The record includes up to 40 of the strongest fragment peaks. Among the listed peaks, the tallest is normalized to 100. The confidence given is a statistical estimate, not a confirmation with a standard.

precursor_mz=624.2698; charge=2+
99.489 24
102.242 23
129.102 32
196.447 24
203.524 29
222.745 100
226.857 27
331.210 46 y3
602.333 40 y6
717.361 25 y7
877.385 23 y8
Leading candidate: ASDPC(+57.02)DGVDGVR [fairly high, 90%]
Modifications: carbamidomethylation on C5
Theoretical neutral mass: 1246.5248 Da
Mass error: +0.2 ppm
Matched intensity: 34%
Bonds covered: 4 of 11
Protein match: Amidohydrolase-related domain-containing protein (SMACR_05765, A0A8S8ZPP5)
Position in protein: 196-207
Species: Sordaria macrospora
Precursor neutral mass: 1246.525 Da
Residues the ladder does not order: A1-P4, G7-D9, G10-R12

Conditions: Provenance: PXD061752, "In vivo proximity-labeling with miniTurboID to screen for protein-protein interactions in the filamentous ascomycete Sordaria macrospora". Sample source (organism): Sordaria macrospora. The sample: material: mycelium, biotin affinity-enriched proteins; medium: Biomalt maize medium. Digestion of the proteins employed trypsin. Mass spectrometer used: Q Exactive HF. Charge deconvolution was applied to those fragments whose charge was readable.